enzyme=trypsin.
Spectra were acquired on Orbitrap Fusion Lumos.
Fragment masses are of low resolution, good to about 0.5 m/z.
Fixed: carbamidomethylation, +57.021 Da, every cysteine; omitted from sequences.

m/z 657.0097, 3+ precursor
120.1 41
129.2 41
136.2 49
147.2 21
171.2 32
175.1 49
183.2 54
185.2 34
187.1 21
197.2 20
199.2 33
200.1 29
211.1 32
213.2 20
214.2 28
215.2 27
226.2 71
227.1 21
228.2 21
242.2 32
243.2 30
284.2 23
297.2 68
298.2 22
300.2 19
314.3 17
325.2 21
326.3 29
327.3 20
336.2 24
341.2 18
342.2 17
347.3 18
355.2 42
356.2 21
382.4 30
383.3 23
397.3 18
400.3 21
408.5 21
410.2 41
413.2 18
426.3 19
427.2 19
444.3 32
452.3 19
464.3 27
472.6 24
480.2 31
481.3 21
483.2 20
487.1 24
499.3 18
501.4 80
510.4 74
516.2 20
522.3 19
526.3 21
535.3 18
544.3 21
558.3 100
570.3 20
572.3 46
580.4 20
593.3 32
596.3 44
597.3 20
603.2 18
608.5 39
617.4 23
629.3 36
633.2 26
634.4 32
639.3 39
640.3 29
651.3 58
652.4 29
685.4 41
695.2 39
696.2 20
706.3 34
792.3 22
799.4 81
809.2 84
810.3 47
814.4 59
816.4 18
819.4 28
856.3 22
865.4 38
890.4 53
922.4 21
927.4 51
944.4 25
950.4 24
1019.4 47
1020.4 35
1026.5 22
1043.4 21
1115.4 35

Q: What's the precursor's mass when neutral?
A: Computed: 1968.007 Da. Method: (m/z − 1.00728) × 3.

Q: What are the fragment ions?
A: 175.1 [y1], 197.2 [y2++], 480.2 [y3], 695.2 [y5], 809.2 [y6], 922.4 [y7], 1019.4 [y8], 510.4 [y8++], 603.2 [y10++], 242.2 [b2], 355.2 [b3], 452.3 [b4], 580.4 [b5], 651.3 [b6], 950.4 [b9], 792.3 [y6-NH3], 652.4 [b6 13C], 696.2 [y5 13C], 810.3 [y6 13C], 1020.4 [y8 13C]

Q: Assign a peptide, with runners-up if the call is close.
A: QLLPQAIADPLNSQSW[Dioxidation]R (good, 90%)